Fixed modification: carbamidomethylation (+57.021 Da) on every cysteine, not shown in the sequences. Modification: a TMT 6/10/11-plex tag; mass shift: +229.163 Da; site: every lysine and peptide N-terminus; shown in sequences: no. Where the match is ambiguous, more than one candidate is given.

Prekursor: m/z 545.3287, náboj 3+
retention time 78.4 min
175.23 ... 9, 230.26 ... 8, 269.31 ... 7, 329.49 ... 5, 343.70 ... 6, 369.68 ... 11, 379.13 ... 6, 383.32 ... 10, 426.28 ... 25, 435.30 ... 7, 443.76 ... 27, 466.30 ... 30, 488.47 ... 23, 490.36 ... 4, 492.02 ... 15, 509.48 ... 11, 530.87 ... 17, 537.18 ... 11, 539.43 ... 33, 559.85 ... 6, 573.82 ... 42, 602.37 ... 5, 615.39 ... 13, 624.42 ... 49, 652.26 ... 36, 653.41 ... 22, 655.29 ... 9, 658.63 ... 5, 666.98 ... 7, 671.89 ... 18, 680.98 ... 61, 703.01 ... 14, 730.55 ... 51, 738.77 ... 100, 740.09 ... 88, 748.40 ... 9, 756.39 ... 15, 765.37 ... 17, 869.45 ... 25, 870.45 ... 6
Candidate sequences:
* VKAEMETLVR 99%
Modified residues: only the fixed ones | Chemical formula: C66[13C]8H130N16[15N]2O20S | Calculated mass: 1632.9639 Da | Precursor mass error: +0.3 ppm | Explained intensity: 46% | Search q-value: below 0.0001 | From protein: Dihydropyrimidinase-related protein 5 (Dpysl5, Q9EQF6) | Position in protein: 141-150 | Organism: Mus musculus | Observed mass: 1632.964 Da
Annotated peaks:
175.23 ... 9 (y1), 230.26 ... 8 (n/a), 269.31 ... 7 (n/a), 329.49 ... 5 (n/a), 343.70 ... 6 (b2 2+), 369.68 ... 11 (n/a), 379.13 ... 6 (b3 2+), 383.32 ... 10 (n/a), 426.28 ... 25 (n/a), 435.30 ... 7 (n/a), 443.76 ... 27 (b4 2+), 466.30 ... 30 (n/a), 488.47 ... 23 (y4), 490.36 ... 4 (n/a), 492.02 ... 15 (n/a), 509.48 ... 11 (b5 2+), 530.87 ... 17 (n/a), 537.18 ... 11 (n/a), 539.43 ... 33 (precursor-H2O 3+), 559.85 ... 6 (n/a), 573.82 ... 42 (b6 2+), 602.37 ... 5 (n/a), 615.39 ... 13 (b7-H2O 2+), 624.42 ... 49 (b7 2+), 652.26 ... 36 (n/a), 653.41 ... 22 (n/a), 655.29 ... 9 (n/a), 658.63 ... 5 (a2), 666.98 ... 7 (n/a), 671.89 ... 18 (b8-H2O 2+), 680.98 ... 61 (b8 2+), 703.01 ... 14 (n/a), 730.55 ... 51 (b9 2+), 738.77 ... 100 (n/a), 740.09 ... 88 (n/a), 748.40 ... 9 (y6), 756.39 ... 15 (n/a), 765.37 ... 17 (n/a), 869.45 ... 25 (b4-NH3), 870.45 ... 6 (b4-NH3 iso1)

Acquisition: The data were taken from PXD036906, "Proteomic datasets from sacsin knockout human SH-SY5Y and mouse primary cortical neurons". In terms of species, the sample is from Mus musculus. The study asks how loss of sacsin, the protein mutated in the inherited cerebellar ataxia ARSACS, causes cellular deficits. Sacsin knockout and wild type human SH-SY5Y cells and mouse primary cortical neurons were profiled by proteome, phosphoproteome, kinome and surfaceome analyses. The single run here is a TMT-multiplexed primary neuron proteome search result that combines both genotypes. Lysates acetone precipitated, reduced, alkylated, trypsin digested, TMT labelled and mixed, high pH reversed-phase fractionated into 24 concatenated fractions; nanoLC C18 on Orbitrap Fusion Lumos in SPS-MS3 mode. Proteins were subjected to digestion with trypsin. Fragmentation method: CID. Fragments were measured at unit resolution, so match them within 0.5 m/z.